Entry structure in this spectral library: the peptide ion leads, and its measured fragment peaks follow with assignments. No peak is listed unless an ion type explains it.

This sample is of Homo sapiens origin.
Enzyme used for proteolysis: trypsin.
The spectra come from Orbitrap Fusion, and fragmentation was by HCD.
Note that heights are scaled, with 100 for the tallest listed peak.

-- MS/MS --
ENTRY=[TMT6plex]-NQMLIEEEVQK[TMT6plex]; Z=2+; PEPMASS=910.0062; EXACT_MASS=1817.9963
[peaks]
m/z=230.17; relInt=100; ann=cleaved tag
m/z=316.22; relInt=8; ann=a1
m/z=344.21; relInt=41; ann=b1
m/z=376.28; relInt=61; ann=y1
m/z=444.28; relInt=17; ann=a2
m/z=472.27; relInt=53; ann=b2
m/z=487.31; relInt=5; ann=y2-NH3
m/z=504.33; relInt=46; ann=y2
m/z=575.32; relInt=16; ann=a3
m/z=603.31; relInt=73; ann=b3
m/z=603.40; relInt=34; ann=y3
m/z=688.40; relInt=15; ann=a4
m/z=716.40; relInt=84; ann=b4
m/z=732.45; relInt=28; ann=y4
m/z=801.49; relInt=6; ann=a5
m/z=829.48; relInt=62; ann=b5
m/z=861.49; relInt=36; ann=y5
m/z=901.00; relInt=26; ann=precursor-H2O++
m/z=901.50; relInt=89; ann=precursor-NH3++
m/z=958.52; relInt=45; ann=b6
m/z=972.52; relInt=10; ann=y6-H2O
m/z=990.53; relInt=71; ann=y6
m/z=1087.57; relInt=36; ann=b7
m/z=1103.62; relInt=60; ann=y7
m/z=1188.62; relInt=9; ann=a8
m/z=1216.60; relInt=31; ann=b8
m/z=1315.68; relInt=29; ann=b9
m/z=1347.74; relInt=27; ann=y9
m/z=1443.74; relInt=19; ann=b10
m/z=1458.78; relInt=7; ann=y10-NH3
m/z=1475.80; relInt=18; ann=y10
Chance of being right: 99%

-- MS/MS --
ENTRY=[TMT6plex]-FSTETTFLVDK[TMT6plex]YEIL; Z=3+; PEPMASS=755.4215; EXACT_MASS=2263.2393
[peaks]
m/z=120.08; relInt=98; ann=immonium F
m/z=136.08; relInt=20; ann=immonium Y
m/z=230.17; relInt=100; ann=cleaved tag
m/z=245.19; relInt=17; ann=y2
m/z=572.36; relInt=27; ann=int VDK[TMT6plex]
m/z=685.45; relInt=26; ann=int LVDK[TMT6plex]
m/z=694.36; relInt=35; ann=b4
m/z=765.40; relInt=36; ann=int DK[TMT6plex]YE
m/z=795.41; relInt=28; ann=b5
m/z=878.44; relInt=68; ann=b6-H2O
m/z=896.46; relInt=70; ann=b6
m/z=1009.58; relInt=33; ann=y6
m/z=1010.54; relInt=43; ann=b13++
m/z=1043.52; relInt=63; ann=b7
m/z=1108.65; relInt=25; ann=y7
m/z=1156.61; relInt=21; ann=b8
Chance of being right: 99%

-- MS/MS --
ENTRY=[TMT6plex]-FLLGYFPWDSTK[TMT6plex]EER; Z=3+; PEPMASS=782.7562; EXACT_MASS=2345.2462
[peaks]
m/z=120.08; relInt=41; ann=immonium F
m/z=136.08; relInt=24; ann=immonium Y
m/z=175.12; relInt=33; ann=y1
m/z=230.17; relInt=61; ann=cleaved tag
m/z=304.16; relInt=37; ann=y2
m/z=349.24; relInt=13; ann=a1
m/z=377.24; relInt=34; ann=b1
m/z=399.17; relInt=8; ann=int PWD
m/z=462.33; relInt=9; ann=a2
m/z=489.77; relInt=100; ann=y6++
m/z=490.32; relInt=36; ann=b2
m/z=603.41; relInt=32; ann=b3
m/z=660.43; relInt=52; ann=b4
m/z=688.85; relInt=60; ann=y9++
m/z=762.39; relInt=22; ann=y10++
m/z=776.75; relInt=16; ann=precursor-H2O+++
m/z=795.50; relInt=18; ann=a5
m/z=823.49; relInt=62; ann=b5
m/z=843.93; relInt=7; ann=y11++
m/z=872.43; relInt=23; ann=y12++
m/z=872.93; relInt=29; ann=y12++ 13C
m/z=928.97; relInt=25; ann=y13++
m/z=942.56; relInt=13; ann=a6
m/z=970.56; relInt=60; ann=b6
m/z=978.54; relInt=19; ann=y6
m/z=985.51; relInt=18; ann=y14++
m/z=1022.05; relInt=15; ann=b13++
m/z=1076.54; relInt=11; ann=y7-NH3
m/z=1086.57; relInt=17; ann=b14++
m/z=1093.57; relInt=15; ann=y7
m/z=1279.65; relInt=11; ann=y8
m/z=1359.67; relInt=7; ann=y9-NH3
m/z=1360.67; relInt=7; ann=y9-NH3 13C
m/z=1368.72; relInt=25; ann=b9
m/z=1376.70; relInt=52; ann=y9
m/z=1523.77; relInt=13; ann=y10
m/z=1743.86; relInt=11; ann=y12
Chance of being right: 99%